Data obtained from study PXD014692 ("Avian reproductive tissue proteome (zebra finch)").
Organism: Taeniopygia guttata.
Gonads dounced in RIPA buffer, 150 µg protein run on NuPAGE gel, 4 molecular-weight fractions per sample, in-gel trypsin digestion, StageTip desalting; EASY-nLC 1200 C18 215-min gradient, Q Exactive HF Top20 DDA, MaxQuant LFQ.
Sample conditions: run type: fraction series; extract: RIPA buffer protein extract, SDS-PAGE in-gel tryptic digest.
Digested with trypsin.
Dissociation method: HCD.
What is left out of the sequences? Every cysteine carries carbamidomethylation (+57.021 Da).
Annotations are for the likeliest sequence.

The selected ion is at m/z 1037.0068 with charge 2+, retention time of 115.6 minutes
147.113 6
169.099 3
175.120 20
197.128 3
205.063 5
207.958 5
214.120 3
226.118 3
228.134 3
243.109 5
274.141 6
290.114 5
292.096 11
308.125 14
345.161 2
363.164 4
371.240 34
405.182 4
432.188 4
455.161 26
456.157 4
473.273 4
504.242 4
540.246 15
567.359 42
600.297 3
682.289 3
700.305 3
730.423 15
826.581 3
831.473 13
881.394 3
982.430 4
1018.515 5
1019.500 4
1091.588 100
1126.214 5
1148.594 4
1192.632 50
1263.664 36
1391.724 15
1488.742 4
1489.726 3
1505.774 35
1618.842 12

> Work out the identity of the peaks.
y1 (175.120), internal PV (197.128), internal GM[Oxidation] (205.063), internal IN (228.134), internal NQ (243.109), b3-H2O (290.114), internal SGM[Oxidation] (292.096), b3 (308.125), y3 (371.240), internal SGM[Oxidation]I (405.182), internal GM[Oxidation]IN (432.188), b4 (455.161), b5-CH4SO (504.242), y5 (567.359), b6 (682.289), y6 (730.423), y7 (831.473), b8 (881.394), b9 (982.430), y9 (1091.588), y10 (1192.632), y11 (1263.664), y12 (1391.724), y13-NH3 (1488.742), y13 (1505.774), y14 (1618.842)

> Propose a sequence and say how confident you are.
{"YSGM[Oxidation]INQATPYTYPVPVR": "very strong, 99%"}

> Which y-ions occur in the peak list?
y1, y3, y5, y6, y7, y9, y10, y11, y12, y13 and y14.

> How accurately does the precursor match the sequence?
Theoretical m/z = 1037.0091, thus error = -2.2 ppm.